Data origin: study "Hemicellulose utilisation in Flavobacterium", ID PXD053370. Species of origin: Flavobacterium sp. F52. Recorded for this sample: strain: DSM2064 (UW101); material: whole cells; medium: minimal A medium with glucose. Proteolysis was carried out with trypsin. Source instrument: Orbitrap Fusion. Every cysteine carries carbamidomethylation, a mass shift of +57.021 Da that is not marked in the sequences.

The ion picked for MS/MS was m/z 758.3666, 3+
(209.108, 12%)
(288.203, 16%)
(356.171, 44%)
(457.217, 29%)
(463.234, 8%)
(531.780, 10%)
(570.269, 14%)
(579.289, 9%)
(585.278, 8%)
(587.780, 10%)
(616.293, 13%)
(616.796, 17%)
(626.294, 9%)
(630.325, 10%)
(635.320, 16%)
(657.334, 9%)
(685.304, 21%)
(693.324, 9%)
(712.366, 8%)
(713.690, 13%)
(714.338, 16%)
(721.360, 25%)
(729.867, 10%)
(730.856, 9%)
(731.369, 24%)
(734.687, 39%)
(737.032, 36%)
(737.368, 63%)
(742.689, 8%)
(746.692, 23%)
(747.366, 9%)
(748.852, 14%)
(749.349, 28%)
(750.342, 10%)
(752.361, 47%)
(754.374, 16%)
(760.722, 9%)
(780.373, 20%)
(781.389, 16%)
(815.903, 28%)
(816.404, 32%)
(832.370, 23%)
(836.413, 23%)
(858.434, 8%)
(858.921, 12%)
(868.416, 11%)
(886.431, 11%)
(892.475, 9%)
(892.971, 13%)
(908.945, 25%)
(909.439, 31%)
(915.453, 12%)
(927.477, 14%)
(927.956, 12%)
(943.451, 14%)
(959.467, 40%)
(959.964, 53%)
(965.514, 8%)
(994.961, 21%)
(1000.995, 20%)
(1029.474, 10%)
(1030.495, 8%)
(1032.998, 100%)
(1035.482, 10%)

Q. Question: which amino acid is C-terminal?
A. Lysine, written K.

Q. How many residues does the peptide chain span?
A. Peptide length = 19 residues.

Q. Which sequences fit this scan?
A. AHFTWATQVGDKVFM(ox)PYMK - 98%

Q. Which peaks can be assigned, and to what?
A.
mz,ion
356.171,b3
457.217,b4
587.780,y9^2+
616.293,y10^2+
616.796,y10^2+ iso1
685.304,y5
712.366,b13-H2O^2+
714.338,b6
721.360,b13^2+
729.867,y12^2+
734.687,y18^3+
737.032,precursor-CH4SO^3+
737.368,precursor-CH4SO^3+ iso1
752.361,precursor-H2O^3+
780.373,y13^2+
815.903,y14^2+
816.404,y14^2+ iso1
832.370,y6
868.416,b15^2+
908.945,y15^2+
943.451,b8
959.467,y16^2+
959.964,y16^2+ iso1
1000.995,y17-CH4SO^2+
1032.998,y17^2+